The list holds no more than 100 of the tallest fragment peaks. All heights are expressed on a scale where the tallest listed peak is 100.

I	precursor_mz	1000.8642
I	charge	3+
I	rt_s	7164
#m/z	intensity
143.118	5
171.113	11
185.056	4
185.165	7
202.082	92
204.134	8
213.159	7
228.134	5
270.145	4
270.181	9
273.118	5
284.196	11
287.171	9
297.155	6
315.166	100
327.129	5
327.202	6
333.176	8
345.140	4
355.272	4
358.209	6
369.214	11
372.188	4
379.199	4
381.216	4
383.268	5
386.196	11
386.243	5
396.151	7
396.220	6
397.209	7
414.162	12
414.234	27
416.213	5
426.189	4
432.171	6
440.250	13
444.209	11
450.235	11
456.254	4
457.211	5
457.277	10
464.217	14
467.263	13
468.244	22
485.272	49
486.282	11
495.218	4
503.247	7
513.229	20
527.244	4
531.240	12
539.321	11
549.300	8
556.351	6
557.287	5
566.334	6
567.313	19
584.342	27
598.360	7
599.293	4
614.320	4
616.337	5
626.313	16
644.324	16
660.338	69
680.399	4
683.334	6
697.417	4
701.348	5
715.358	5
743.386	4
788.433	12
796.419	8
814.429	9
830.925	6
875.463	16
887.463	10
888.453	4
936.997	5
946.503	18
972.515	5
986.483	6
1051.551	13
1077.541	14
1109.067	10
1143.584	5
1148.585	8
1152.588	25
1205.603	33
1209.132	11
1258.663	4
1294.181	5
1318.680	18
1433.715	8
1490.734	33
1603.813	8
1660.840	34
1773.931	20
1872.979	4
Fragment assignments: 204.13 y2, 333.18 y3, 464.22 y4, 660.34 y6, 788.43 y7, 875.46 y8, 946.50 y9, 1077.54 y10, 1148.59 y11, 1205.60 y12, 1318.68 y13, 1433.72 y14, 1490.73 y15, 1603.81 y16, 1660.84 y17, 830.93 y17^2, 1773.93 y18, 887.46 y18^2, 1872.98 y19, 937.00 y19^2, 972.52 y20^2, 1051.55 y22^2, 1109.07 y23^2, 1152.59 y24^2, 1209.13 y25^2, 1258.66 y26^2, 1294.18 y27^2, 202.08 b2, 315.17 b3, 414.23 b4, 485.27 b5, 584.34 b6, 697.42 b7, 1143.58 y24-H2O^2, 185.06 b2-NH3, 297.16 b3-H2O, 396.22 b4-H2O, 397.21 b4-NH3, 467.26 b5-H2O, 468.24 b5-NH3, 566.33 b6-H2O, 567.31 b6-NH3, 680.40 b7-NH3, 287.17 a3, 457.28 a5, 143.12 internal-VA-CO, 171.11 internal-VA, 185.17 internal-LV-CO, 213.16 internal-LV, 228.13 internal-NL, 270.18 internal-VAV, 284.20 internal-LVA, 327.20 internal-NLV, 345.14 internal-N(deam)GTA, 383.27 internal-LVAV, 457.21 internal-PVME
Rank 1: SNLVAVISN(deam)GTAVLGLGDIGAMASKPVMEGK
Confidence: near certain, 99%
Chemical formula: C129H222N34O43S2
Calculated mass: 2999.5671 Da
Intensity explained: 74%
Backbone bonds with an ion: 26 of 30

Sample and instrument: Organism of origin: Helicobacter cinaedi CCUG 18818 = ATCC BAA-847. The protease here was trypsin. Instrument used: Q Exactive HF.